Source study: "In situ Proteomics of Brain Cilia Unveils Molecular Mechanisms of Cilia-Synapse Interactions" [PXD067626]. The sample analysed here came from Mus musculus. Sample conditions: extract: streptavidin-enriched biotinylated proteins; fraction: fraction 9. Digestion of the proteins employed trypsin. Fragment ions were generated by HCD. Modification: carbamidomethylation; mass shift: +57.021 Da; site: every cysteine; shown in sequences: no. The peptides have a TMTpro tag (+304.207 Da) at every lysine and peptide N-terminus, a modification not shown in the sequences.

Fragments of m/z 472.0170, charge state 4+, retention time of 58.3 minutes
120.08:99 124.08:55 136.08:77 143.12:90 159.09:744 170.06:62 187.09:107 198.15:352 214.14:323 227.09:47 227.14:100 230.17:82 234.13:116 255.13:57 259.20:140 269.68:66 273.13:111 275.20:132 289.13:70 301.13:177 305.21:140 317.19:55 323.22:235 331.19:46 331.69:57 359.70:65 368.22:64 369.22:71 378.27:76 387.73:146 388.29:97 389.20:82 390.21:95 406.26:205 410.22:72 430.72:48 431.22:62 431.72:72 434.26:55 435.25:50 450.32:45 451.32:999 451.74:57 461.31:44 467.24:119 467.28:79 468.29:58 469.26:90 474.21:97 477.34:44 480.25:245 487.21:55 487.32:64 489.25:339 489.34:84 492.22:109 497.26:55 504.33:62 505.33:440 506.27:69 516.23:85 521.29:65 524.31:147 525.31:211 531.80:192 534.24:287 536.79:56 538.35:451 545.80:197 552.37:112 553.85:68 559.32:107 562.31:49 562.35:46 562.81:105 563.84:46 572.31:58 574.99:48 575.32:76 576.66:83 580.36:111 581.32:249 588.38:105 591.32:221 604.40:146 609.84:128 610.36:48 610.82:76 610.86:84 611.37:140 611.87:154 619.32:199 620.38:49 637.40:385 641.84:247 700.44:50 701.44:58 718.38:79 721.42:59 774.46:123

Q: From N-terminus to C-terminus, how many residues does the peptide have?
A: Residue count: 11.

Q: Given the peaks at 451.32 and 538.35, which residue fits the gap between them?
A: Gap 87.03: serine (S), residue mass 87.03.

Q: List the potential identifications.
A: EFHTTGLAWSK, probability 0.99

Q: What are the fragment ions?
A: imm. F = 120.08; imm. W = 159.09; y(2)++ = 269.68; tag ion = 305.21; b(3)++ = 359.70; a(1) = 406.26; b(4)++ = 410.22; b(1) = 434.26; y(1) = 451.32; b(5)-H2O++ = 451.74; b(6)-H2O++ = 480.25; b(6)++ = 489.25; b(7)-H2O++ = 536.79; y(2) = 538.35; b(7)++ = 545.80; b(8)-H2O++ = 572.31; b(3) = 718.38

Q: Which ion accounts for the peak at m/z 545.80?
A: Assignment for m/z 545.80: b(7)++, i.e. the first 7 residues (EFHTTGL), charge 2+.

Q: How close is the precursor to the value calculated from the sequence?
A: Theoretical m/z 472.0170; mass error -0.1 ppm.

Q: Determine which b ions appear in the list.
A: b1, b3, b4, b6 and b7.